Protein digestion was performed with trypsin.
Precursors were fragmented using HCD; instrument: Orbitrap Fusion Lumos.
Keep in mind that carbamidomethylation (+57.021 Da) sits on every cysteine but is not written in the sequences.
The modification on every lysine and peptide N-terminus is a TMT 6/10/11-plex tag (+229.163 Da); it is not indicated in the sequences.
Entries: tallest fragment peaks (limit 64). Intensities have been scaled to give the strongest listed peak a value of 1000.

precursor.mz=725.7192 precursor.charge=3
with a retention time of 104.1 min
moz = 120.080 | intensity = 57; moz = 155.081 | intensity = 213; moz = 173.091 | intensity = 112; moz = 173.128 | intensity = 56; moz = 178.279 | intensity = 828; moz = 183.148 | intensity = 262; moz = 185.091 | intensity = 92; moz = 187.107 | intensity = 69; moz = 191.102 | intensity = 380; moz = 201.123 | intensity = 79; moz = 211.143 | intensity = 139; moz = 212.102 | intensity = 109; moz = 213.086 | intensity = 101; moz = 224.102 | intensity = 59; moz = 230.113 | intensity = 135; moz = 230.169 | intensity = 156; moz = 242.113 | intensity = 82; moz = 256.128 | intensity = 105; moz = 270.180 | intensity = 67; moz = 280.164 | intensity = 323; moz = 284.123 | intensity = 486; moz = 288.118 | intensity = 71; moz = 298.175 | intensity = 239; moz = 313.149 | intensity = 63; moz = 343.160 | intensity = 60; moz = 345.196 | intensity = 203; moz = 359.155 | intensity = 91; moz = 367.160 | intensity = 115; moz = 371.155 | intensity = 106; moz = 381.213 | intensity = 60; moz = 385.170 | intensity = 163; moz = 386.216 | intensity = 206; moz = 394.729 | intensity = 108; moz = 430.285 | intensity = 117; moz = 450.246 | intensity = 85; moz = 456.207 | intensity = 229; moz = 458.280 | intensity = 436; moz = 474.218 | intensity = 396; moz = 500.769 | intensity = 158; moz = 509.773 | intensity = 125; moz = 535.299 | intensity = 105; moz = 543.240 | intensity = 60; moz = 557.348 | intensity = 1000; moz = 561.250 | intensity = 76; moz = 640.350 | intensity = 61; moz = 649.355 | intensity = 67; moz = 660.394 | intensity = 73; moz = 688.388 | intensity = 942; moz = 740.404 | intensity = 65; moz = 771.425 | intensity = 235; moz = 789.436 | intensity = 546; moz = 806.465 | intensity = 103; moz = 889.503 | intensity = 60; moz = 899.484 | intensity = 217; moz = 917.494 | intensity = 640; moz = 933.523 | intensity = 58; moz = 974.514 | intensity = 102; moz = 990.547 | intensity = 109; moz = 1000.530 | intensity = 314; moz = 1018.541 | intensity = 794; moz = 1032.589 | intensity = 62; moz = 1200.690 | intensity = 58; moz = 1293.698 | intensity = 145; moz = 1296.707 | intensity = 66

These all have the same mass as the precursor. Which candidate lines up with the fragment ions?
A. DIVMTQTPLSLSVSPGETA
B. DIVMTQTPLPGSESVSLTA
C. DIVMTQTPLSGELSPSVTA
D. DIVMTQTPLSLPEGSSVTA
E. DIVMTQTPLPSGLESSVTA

Select A (DIVMTQTPLSLSVSPGETA).

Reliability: very strong
Interpreted peaks: 191.102 [y2]; 474.218 [y5]; 561.250 [y6]; 345.196 [b1]; 458.280 [b2]; 557.348 [b3]; 688.388 [b4]; 789.436 [b5]; 917.494 [b6]; 1018.541 [b7]; 173.091 [y2-H2O]; 359.155 [y4-H2O]; 456.207 [y5-H2O]; 543.240 [y6-H2O]; 771.425 [b5-H2O]; 899.484 [b6-H2O]; 1000.530 [b7-H2O]; 430.285 [a2]; 660.394 [a4]; 889.503 [a6]; 990.547 [a7]; 155.081 [internal PG]; 173.128 [internal LS-CO]; 183.148 [internal PL-CO]; 185.091 [internal SP]; 187.107 [internal SV]; 201.123 [internal LS]; 211.143 [internal PL]; 212.102 [internal TQ-H2O]; 224.102 [internal SPG-H2O]; 230.113 [internal TQ]; 242.113 [internal SPG]; 280.164 [internal PLS-H2O]; 284.123 [internal PGE]; 288.118 [internal GET]; 298.175 [internal PLS]; 371.155 [internal SPGE]; 385.170 [internal PGET]; 230.169 [intact tag]